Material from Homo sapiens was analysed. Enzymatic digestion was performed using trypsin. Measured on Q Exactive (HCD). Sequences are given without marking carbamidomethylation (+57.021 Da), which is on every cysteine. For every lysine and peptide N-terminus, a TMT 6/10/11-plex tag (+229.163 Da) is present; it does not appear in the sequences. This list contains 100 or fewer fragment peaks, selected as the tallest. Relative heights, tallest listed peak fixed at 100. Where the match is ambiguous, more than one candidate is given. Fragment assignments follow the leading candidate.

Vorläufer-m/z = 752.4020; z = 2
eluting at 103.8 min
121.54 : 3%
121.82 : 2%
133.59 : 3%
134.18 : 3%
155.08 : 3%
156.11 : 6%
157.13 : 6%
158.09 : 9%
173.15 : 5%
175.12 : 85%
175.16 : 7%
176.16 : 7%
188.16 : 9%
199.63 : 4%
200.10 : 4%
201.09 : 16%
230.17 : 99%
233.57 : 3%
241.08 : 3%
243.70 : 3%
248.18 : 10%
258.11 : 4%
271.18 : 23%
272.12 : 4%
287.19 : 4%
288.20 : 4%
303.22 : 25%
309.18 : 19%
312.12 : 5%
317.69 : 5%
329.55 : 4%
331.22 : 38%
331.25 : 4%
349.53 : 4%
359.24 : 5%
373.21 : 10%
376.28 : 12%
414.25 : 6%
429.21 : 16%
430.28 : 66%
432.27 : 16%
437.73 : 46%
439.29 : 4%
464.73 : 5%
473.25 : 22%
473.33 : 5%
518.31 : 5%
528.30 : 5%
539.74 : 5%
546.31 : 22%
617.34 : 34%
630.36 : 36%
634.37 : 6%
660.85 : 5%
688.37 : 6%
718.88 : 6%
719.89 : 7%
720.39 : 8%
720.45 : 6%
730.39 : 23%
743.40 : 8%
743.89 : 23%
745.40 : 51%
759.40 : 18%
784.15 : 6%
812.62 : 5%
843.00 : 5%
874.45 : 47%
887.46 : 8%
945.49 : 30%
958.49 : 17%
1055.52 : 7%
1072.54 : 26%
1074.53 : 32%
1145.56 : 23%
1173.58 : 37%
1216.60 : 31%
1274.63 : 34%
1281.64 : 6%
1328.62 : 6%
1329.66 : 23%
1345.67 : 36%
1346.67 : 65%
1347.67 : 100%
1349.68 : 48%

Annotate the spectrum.
158.09 y1-NH3 | 175.12 y1 | 200.10 internal AQ | 201.09 internal EA | 230.17 cleaved tag | 258.11 internal QE | 271.18 y2-NH3 | 272.12 internal AEA | 288.20 y2 | 303.22 a1 | 331.22 b1 | 359.24 y3 | 414.25 b2-H2O | 430.28 y4 | 432.27 b2 | 518.31 a3 | 528.30 b3-H2O | 546.31 b3 | 617.34 b4 | 630.36 y6 | 743.40 precursor-H2O++ | 743.89 precursor-NH3++ | 745.40 b5 | 759.40 y7 | 874.45 b6 | 887.46 y8 | 945.49 b7 | 958.49 y9 | 1055.52 y10-NH3 | 1072.54 y10 | 1074.53 b8 | 1145.56 b9 | 1173.58 y11 | 1216.60 b10

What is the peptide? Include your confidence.
TTNAQEAEAAIR
Certainty: confident

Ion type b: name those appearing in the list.
b1, b2, b3, b4, b5, b6, b7, b8, b9 and b10.

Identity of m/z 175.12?
The identity of the m/z 175.12 peak is y1: the last residue (R), charge 1+.

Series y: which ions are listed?
y1, y2, y3, y4, y6, y7, y8, y9, y10 and y11.

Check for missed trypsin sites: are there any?
None.